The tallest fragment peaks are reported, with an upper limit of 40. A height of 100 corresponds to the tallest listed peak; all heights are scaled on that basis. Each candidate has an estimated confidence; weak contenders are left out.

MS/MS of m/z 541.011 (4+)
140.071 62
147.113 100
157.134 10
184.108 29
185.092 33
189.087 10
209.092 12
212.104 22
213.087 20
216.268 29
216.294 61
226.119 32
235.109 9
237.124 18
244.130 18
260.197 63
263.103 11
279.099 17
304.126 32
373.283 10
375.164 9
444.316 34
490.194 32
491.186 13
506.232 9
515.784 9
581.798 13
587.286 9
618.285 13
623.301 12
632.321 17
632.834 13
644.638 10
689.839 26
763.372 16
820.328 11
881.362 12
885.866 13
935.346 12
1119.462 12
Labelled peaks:
y1 +K: 147.113
y2 +L: 260.197
y3 +L: 373.283
y4 +A: 444.316
y10(2+): 581.798
y11(2+) +T: 632.321
y12(2+) +D: 689.839
y13(2+) +F: 763.372
y16(3+) +YDK: 644.638
b2-18: 212.104
b2-17: 213.087
b3-18: 375.164
b4-18: 490.194
b4-17: 491.186
b5-18: 618.285
b7-17: 881.362
b15-18(2+): 885.866
internal FD-28: 235.109
internal DK: 244.130
internal FD: 263.103
internal YD: 279.099
Rank 1: QTYDKFDTNMRSDDALLK
Certainty: high
Elemental formula: C92H145N25O33S | Theoretical neutral mass: 2160.0157 Da | Bonds covered: 9 of 17 | Observed mass: 2160.015 Da | Residues whose order the peaks leave open: Q1-T2, Y3-K5, N9-D14

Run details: The biological material was derived from Bos taurus. Recorded for this sample: material: anterior pituitary; time: 21 weeks of age. Peptides were produced with trypsin as the protease. Mass spectrometer Q Exactive HF, fragmentation HCD.